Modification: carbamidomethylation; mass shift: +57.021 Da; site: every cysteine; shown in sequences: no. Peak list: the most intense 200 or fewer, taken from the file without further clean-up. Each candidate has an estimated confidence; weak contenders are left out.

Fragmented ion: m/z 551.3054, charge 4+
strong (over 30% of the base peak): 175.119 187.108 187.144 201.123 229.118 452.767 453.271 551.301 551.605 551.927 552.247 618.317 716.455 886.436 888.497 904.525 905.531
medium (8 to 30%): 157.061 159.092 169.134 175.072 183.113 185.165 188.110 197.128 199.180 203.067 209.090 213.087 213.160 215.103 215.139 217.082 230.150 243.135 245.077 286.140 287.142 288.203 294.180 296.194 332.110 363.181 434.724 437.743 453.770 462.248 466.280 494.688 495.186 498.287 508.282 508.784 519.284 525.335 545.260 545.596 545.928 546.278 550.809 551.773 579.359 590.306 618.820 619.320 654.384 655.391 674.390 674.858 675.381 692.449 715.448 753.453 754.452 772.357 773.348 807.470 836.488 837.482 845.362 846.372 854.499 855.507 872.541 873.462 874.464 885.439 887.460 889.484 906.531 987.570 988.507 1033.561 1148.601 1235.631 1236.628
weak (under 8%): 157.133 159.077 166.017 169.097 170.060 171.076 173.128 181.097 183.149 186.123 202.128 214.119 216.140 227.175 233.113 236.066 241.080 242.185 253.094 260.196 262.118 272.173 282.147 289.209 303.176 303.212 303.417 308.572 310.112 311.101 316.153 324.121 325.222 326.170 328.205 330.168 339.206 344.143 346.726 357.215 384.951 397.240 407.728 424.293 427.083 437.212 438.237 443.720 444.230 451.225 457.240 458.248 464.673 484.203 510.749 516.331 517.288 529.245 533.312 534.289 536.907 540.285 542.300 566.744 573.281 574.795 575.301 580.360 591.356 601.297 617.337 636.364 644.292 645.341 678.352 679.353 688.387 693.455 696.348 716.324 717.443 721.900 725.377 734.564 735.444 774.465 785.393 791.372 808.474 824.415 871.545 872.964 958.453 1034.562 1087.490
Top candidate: DLTKPVVTISDEPDILYKR (0.99)
Modifications: none
Molecular formula: C99H164N24O32
Theoretical neutral mass: 2201.1943 Da
Mass error: -0.8 ppm
Cleavages seen: 16 of 18
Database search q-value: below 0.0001
Species: Homo sapiens
Neutral mass: 2201.192 Da
Assigned peaks: y1 175.119; a2 201.123; a2 isotope 202.128; b2 229.118; internal PVV 296.194; y2 303.212; internal ISD 316.153; internal KPV 325.222; internal PDI 326.170; b3 330.168; internal SDE 332.110; y5++ 346.726; internal KPVV 424.293; y7++ 452.767; y7++ isotope 453.271; y7++ 2nd isotope 453.770; y3 466.280; y8-H2O++ 508.282; y8-H2O++ isotope 508.784; y8++ 517.288; y9++ 574.795; y9++ isotope 575.301; y4 579.359; y4 isotope 580.360; y10++ 618.317; y10++ isotope 618.820; y10++ 2nd isotope 619.320; b6-H2O 636.364; b6 654.384; b6 isotope 655.391; y11++ 674.858; y5 692.449; y5 isotope 693.455; y12++ 725.377; b7-H2O 735.444; b7 753.453; b7 isotope 754.452; y6 807.470; y6 isotope 808.474; b8-H2O 836.488; b8 854.499; b8 isotope 855.507; y15++ 872.964; y15++ isotope 873.462; y7 904.525; y7 isotope 905.531; y7 2nd isotope 906.531; y8 1033.561; y8 isotope 1034.562; y9 1148.601; y10 1235.631; y10 isotope 1236.628

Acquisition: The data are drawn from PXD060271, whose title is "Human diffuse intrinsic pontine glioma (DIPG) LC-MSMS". The specimen is from Homo sapiens. Conditions of this sample: material: cells; extract: anti-Flag immunoprecipitation. Protease for the digest: trypsin. Note that the data were acquired on Q Exactive HF with HCD fragmentation.